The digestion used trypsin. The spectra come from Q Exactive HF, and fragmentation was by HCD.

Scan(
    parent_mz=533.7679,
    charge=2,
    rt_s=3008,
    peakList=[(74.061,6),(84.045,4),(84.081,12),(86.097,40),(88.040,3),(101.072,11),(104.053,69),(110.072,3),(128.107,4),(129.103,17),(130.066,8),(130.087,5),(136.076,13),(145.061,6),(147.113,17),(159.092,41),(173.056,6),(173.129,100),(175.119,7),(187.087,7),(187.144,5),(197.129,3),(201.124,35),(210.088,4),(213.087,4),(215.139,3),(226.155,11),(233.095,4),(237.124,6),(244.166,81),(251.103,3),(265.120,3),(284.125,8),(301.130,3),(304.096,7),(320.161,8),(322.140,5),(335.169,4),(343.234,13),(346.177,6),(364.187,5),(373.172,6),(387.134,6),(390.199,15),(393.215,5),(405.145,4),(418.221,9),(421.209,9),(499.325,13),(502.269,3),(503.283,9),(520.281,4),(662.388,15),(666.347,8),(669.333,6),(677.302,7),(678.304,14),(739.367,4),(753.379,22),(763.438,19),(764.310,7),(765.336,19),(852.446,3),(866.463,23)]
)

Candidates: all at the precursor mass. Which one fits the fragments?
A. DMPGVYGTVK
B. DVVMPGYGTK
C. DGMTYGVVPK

C fits best.

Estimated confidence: probable, 90%
Ions assigned:
y1	147.113
y2	244.166
y3	343.234
y5	499.325
y6	662.388
y7	763.438
b2	173.056
b3	304.096
b4	405.145
y1-H2O	129.103
y1-NH3	130.087
y2-H2O	226.155
b4-H2O	387.134
a1	88.040
a2	145.061
internal YGV	320.161
internal TYG	322.140
internal TYGV	421.209
imm. T	74.061
imm. K-NH3	84.081
imm. M	104.053
imm. Y	136.076
Further peaks fit a co-eluting peptide: TVISYINEK, 2+, precursor 533.79. Ions: b2 201.124, y3 390.199, y4 503.283, y5 666.347, y6 753.379, y7 866.463